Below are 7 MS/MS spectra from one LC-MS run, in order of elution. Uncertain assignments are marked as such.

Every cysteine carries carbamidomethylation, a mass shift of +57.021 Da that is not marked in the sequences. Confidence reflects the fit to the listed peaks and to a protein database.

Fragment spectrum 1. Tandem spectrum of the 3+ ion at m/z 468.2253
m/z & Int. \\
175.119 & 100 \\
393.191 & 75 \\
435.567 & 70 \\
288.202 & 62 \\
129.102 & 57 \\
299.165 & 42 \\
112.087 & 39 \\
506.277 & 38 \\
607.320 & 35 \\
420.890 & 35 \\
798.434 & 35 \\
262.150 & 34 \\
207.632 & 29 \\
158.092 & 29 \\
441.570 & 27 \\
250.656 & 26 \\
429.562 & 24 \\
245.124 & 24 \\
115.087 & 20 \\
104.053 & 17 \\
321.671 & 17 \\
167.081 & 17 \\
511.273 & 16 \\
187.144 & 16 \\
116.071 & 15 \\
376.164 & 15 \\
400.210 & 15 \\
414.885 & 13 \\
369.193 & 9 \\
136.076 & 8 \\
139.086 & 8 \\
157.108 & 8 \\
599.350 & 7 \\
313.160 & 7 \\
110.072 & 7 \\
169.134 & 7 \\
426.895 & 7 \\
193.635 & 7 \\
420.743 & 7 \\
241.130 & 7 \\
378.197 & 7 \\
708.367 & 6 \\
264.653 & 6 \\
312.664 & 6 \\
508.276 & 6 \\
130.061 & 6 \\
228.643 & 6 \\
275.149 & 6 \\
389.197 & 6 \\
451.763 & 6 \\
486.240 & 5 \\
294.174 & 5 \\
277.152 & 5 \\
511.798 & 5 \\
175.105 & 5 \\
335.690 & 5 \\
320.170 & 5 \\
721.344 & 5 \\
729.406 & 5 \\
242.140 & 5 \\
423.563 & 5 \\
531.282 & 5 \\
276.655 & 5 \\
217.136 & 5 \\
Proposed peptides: {"TRRNS[Phospho]TTIMSR": "95%"}
Modified residues: phosphorylation on S5 | Chemical formula: C51H96N21O21PS | Monoisotopic mass: 1401.6548 Da | Precursor error: -0.5 ppm | Source protein: PABIR family member 2 (PABIR2, Q7Z309) | Species: Homo sapiens | Observed mass: 1401.654 Da
Peaks accounted for: [(175.119, "y1"), (262.150, "y2"), (393.191, "y3"), (506.277, "y4"), (607.320, "y5"), (708.367, "y6"), (207.632, "b3^2"), (264.653, "b4^2"), (157.108, "y1-H2O"), (158.092, "y1-NH3"), (245.124, "y2-NH3"), (376.164, "y3-NH3"), (389.197, "y7-H3PO4^2"), (241.130, "b2-NH3"), (511.273, "b4-NH3"), (299.165, "b5-H3PO4^2"), (400.210, "b7-H3PO4^2"), (435.567, "parent-H3PO4^3"), (104.053, "imm(M)"), (112.087, "imm(R-NH3)")]

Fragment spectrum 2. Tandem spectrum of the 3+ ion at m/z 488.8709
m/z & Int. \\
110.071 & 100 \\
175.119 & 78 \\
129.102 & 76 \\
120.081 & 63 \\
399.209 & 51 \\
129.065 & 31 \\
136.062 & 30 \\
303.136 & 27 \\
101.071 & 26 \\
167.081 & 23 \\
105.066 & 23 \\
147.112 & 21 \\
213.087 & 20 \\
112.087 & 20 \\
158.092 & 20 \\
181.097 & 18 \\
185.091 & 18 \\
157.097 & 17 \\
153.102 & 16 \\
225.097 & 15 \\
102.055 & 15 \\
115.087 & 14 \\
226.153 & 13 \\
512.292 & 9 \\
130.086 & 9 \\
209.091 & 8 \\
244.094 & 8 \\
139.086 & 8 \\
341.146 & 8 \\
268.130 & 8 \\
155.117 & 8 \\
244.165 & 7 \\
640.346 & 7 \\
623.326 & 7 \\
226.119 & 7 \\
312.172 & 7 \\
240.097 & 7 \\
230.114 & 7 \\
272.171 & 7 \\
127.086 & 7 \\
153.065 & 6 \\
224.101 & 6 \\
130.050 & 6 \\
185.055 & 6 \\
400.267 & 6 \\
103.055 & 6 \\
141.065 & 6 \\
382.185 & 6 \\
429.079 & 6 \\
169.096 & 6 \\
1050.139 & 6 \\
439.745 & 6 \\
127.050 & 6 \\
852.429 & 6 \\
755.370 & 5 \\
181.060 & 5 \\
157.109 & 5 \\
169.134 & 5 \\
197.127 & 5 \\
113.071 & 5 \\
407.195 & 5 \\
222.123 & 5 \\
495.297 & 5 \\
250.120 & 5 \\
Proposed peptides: {"S[Phospho]CTPSPDQISHR": "45%", "SCT[Phospho]PSPDQISHR": "40%", "SCTPS[Phospho]PDQISHR": "15%"}
Too few site-determining ions to place the modification firmly.
Source protein: Zinc finger CCCH-type antiviral protein 1 (ZC3HAV1, Q7Z2W4) | Species: Homo sapiens | Observed mass: 1463.591 Da
Peaks accounted for for the leading candidate: [(175.119, "y1"), (312.172, "y2"), (399.209, "y3"), (512.292, "y4"), (640.346, "y5"), (755.370, "y6"), (852.429, "y7"), (429.079, "b3"), (157.109, "y1-H2O"), (158.092, "y1-NH3"), (382.185, "y3-NH3"), (623.326, "y5-NH3"), (341.146, "internal PDQ"), (101.071, "imm(Q)"), (110.071, "imm(H)"), (112.087, "imm(R-NH3)")]

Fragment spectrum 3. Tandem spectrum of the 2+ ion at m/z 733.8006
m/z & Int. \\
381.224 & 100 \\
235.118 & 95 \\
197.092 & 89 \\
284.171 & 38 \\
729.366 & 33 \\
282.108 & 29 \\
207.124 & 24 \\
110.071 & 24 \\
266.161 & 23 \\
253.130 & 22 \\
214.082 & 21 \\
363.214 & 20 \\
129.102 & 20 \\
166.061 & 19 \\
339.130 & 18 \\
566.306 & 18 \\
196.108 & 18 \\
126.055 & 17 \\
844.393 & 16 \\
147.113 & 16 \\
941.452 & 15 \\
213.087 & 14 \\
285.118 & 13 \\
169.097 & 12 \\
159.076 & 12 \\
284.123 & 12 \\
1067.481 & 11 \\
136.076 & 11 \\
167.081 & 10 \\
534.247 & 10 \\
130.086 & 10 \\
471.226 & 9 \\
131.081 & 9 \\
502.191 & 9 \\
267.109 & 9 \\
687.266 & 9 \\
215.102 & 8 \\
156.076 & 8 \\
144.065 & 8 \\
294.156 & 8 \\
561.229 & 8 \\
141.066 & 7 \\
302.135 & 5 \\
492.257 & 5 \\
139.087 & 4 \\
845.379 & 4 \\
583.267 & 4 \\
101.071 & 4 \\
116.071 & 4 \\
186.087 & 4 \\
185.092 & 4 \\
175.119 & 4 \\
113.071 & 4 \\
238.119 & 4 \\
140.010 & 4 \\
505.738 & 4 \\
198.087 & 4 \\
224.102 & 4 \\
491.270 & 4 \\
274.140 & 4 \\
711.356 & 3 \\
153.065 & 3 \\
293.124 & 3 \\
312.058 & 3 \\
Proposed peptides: {"[Acetyl]-TASGS[Phospho]PDYGQPHK": "99%"}
Modified residues: acetylation on the N-terminus and phosphorylation on S5 | Chemical formula: C59H88N17O25P | Monoisotopic mass: 1465.5875 Da | Precursor error: -0.6 ppm | Source protein: Friend leukemia integration 1 transcription factor (FLI1, Q01543) | Species: Homo sapiens | Observed mass: 1465.587 Da
Peaks accounted for: [(147.113, "y1"), (284.171, "y2"), (381.224, "y3"), (566.306, "y5"), (729.366, "y6"), (844.393, "y7"), (941.452, "y8"), (471.226, "y8^2"), (144.065, "b1"), (215.102, "b2"), (302.135, "b3"), (129.102, "y1-H2O"), (130.086, "y1-NH3"), (266.161, "y2-H2O"), (363.214, "y3-H2O"), (491.270, "y4-H2O"), (492.257, "y4-NH3"), (505.738, "y9-H3PO4^2"), (1067.481, "y10-H3PO4"), (534.247, "y10-H3PO4^2"), (197.092, "b2-H2O"), (284.123, "b3-H2O"), (116.071, "a1"), (274.140, "a3"), (131.081, "internal AS-CO"), (141.066, "internal AS-H2O"), (159.076, "internal AS"), (185.092, "internal PD-CO"), (186.087, "internal GQ"), (207.124, "internal PH-CO"), (213.087, "internal PD"), (235.118, "internal PH"), (312.058, "internal SGS[Phospho]"), (561.229, "internal PDYGQ"), (101.071, "imm(Q)"), (110.071, "imm(H)"), (136.076, "imm(Y)")]

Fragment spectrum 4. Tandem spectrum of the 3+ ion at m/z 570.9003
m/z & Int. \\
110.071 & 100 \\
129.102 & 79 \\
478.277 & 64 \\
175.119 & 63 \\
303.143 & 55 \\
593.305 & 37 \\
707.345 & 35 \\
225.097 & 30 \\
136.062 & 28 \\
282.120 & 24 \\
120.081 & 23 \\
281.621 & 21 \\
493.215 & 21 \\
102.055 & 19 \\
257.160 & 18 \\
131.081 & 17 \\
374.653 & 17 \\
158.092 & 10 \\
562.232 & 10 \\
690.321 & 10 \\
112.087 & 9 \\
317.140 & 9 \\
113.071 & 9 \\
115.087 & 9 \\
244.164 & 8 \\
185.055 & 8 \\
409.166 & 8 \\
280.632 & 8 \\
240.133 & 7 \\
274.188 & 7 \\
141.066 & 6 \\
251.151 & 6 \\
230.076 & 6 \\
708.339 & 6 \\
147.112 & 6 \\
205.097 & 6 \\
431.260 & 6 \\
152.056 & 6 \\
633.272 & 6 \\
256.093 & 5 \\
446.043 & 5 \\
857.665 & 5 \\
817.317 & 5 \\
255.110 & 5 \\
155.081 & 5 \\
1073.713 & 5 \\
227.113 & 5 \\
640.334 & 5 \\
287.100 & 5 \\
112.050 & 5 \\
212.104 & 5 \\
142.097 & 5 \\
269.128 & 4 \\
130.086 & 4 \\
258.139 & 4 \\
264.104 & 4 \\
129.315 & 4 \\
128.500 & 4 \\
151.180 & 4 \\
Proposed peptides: {"HSGPNS[Phospho]ADSANDGFVR": "95%"}
Modified residues: phosphorylation on S6 | Chemical formula: C66H100N23O29P | Monoisotopic mass: 1709.6795 Da | Precursor error: -0.2 ppm | Source protein: Heterogeneous nuclear ribonucleoprotein F (HNRNPF, P52597) | Species: Homo sapiens | Observed mass: 1709.679 Da
Peaks accounted for: [(175.119, "y1"), (274.188, "y2"), (478.277, "y4"), (593.305, "y5"), (707.345, "y6"), (225.097, "b2"), (282.120, "b3"), (493.215, "b5"), (158.092, "y1-NH3"), (257.160, "y2-NH3"), (690.321, "y6-NH3"), (562.232, "b6-H3PO4"), (281.621, "b6-H3PO4^2"), (633.272, "b7-H3PO4"), (317.140, "b7-H3PO4^2"), (374.653, "b8-H3PO4^2"), (155.081, "internal GP"), (205.097, "internal GF"), (212.104, "internal PN"), (230.076, "internal ND"), (287.100, "internal NDG"), (110.071, "imm(H)"), (112.087, "imm(R-NH3)"), (120.081, "imm(F)")]

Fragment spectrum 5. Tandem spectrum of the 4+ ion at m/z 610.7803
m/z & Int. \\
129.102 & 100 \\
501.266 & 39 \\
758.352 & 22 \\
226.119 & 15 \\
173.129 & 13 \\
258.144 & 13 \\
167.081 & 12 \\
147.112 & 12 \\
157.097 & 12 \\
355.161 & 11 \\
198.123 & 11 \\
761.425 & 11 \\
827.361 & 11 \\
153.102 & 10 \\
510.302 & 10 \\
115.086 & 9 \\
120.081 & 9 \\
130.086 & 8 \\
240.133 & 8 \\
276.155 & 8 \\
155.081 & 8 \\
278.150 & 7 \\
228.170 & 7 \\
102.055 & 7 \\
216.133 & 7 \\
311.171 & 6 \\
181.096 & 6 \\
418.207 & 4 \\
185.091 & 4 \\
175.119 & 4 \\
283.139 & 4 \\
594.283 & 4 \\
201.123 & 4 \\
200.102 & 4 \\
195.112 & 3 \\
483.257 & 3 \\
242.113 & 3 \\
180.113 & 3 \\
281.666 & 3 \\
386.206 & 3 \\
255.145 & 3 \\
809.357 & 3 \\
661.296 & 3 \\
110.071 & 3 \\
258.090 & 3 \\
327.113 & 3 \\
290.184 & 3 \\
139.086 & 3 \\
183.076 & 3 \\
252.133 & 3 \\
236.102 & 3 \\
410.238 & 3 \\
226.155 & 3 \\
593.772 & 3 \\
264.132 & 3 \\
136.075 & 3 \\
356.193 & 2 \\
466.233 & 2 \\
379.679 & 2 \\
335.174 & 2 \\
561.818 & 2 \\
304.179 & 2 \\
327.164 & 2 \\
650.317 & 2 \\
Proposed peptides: {"VKAQT[Phospho]PPGPSLSGSKS[Phospho]PCPQEK": "75%", "VKAQT[Phospho]PPGPSLS[Phospho]GSKSPCPQEK": "15%", "VKAQT[Phospho]PPGPSLSGS[Phospho]KSPCPQEK": "10%"}
Too few site-determining ions to place the modification firmly.
Source protein: Serine/arginine repetitive matrix protein 2 (SRRM2, Q9UQ35) | Species: Homo sapiens | Observed mass: 2439.092 Da
Peaks accounted for for the leading candidate: [(147.112, "y1"), (276.155, "y2"), (501.266, "y4"), (661.296, "y5"), (758.352, "y6"), (379.679, "y6^2"), (228.170, "b2"), (129.102, "y1-H2O"), (130.086, "y1-NH3"), (258.144, "y2-H2O"), (386.206, "y3-H2O"), (483.257, "y4-H2O"), (650.317, "y12-H3PO4^2"), (410.238, "b4-NH3"), (510.302, "b5-H3PO4"), (304.179, "b6-H3PO4^2"), (761.425, "b8-H3PO4"), (242.113, "internal GPS"), (252.133, "internal PPG"), (355.161, "internal PQE"), (102.055, "imm(E)")]

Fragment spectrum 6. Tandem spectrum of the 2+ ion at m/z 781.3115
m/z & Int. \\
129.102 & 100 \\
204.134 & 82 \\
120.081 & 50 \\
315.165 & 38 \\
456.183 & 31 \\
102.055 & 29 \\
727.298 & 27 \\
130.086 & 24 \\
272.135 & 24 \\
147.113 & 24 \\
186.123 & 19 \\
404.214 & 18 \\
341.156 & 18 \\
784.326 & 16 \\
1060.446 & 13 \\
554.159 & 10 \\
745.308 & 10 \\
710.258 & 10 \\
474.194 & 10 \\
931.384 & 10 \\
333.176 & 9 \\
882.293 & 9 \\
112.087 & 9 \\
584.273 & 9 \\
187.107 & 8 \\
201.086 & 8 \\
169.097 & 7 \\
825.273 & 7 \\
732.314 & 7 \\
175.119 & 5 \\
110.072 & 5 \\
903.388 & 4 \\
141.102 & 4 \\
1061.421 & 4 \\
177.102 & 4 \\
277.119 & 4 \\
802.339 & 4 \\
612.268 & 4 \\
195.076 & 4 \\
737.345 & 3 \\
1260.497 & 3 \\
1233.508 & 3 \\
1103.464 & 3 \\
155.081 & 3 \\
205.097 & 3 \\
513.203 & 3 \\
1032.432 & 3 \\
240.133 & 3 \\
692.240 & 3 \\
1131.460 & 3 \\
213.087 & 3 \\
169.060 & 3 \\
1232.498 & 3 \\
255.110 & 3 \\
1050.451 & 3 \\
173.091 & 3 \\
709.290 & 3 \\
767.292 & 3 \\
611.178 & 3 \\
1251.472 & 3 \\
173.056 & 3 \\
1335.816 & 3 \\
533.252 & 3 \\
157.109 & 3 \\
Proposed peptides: {"RDS[Phospho]DGVDGFEAEGK": "99%"}
Modified residues: phosphorylation on S3 | Chemical formula: C60H93N18O29P | Monoisotopic mass: 1560.6093 Da | Precursor error: -0.6 ppm | Source protein: Zinc finger RNA-binding protein (ZFR, Q96KR1) | Species: Homo sapiens | Observed mass: 1560.608 Da
Peaks accounted for: [(147.113, "y1"), (204.134, "y2"), (333.176, "y3"), (404.214, "y4"), (533.252, "y5"), (737.345, "y7"), (272.135, "b2"), (554.159, "b4"), (611.178, "b5"), (710.258, "b6"), (825.273, "b7"), (882.293, "b8"), (129.102, "y1-H2O"), (130.086, "y1-NH3"), (186.123, "y2-H2O"), (187.107, "y2-NH3"), (315.165, "y3-H2O"), (255.110, "b2-NH3"), (341.156, "b3-H3PO4"), (456.183, "b4-H3PO4"), (513.203, "b5-H3PO4"), (612.268, "b6-H3PO4"), (692.240, "b6-H2O"), (727.298, "b7-H3PO4"), (784.326, "b8-H3PO4"), (931.384, "b9-H3PO4"), (1060.446, "b10-H3PO4"), (1131.460, "b11-H3PO4"), (1260.497, "b12-H3PO4"), (732.314, "parent-H3PO4^2"), (173.056, "internal DG"), (173.091, "internal EA-CO"), (177.102, "internal GF-CO"), (201.086, "internal EA"), (205.097, "internal GF"), (277.119, "internal FE"), (102.055, "imm(E)"), (112.087, "imm(R-NH3)"), (120.081, "imm(F)")]

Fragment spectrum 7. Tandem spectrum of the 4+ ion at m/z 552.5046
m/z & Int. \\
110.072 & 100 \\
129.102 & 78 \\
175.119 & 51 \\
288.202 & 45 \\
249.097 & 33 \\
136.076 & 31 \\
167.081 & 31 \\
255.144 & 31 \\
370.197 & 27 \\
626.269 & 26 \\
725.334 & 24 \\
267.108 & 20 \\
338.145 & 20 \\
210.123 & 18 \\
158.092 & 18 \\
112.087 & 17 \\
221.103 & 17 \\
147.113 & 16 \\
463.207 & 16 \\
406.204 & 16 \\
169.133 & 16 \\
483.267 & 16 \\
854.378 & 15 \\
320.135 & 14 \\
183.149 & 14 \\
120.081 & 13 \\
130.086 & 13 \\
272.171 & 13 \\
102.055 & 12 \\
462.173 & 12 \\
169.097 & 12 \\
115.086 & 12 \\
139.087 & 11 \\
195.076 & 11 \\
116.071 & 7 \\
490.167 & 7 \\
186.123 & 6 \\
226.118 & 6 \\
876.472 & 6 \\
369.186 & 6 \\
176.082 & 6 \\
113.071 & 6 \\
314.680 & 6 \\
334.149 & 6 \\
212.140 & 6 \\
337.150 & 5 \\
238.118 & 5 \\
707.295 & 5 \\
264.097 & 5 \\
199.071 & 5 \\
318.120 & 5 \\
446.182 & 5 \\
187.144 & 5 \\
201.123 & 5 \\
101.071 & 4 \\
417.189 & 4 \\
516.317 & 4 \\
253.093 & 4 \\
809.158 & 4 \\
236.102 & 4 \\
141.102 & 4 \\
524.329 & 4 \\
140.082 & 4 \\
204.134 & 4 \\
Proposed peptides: {"EHAPLAS[Phospho]PVENKEVYQCR": "90%"}
Modified residues: phosphorylation on S7 | Chemical formula: C91H144N27O33PS | Monoisotopic mass: 2205.9878 Da | Precursor error: +0.7 ppm | Source protein: Zinc finger and BTB domain-containing protein 21 (ZBTB21, Q9ULJ3) | Species: Homo sapiens | Observed mass: 2205.989 Da
Peaks accounted for: [(175.119, "y1"), (463.207, "y3"), (626.269, "y4"), (725.334, "y5"), (854.378, "y6"), (267.108, "b2"), (338.145, "b3"), (158.092, "y1-NH3"), (318.120, "y2-NH3"), (446.182, "y3-NH3"), (249.097, "b2-H2O"), (320.135, "b3-H2O"), (417.189, "b4-H2O"), (102.055, "a1"), (141.102, "internal AP-CO"), (169.097, "internal AP"), (101.071, "imm(Q)"), (110.072, "imm(H)"), (112.087, "imm(R-NH3)"), (136.076, "imm(Y)")]

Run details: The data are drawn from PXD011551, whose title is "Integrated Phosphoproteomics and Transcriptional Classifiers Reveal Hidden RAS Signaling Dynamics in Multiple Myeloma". In terms of species, the sample is from Homo sapiens. The sample: health: multiple myeloma; strain: MM.1S; extract: phosphopeptide enrichment (Fe3+-IMAC). The enzyme used for digestion was trypsin. Tandem mass spectra were obtained on Q Exactive Plus by means of HCD fragmentation.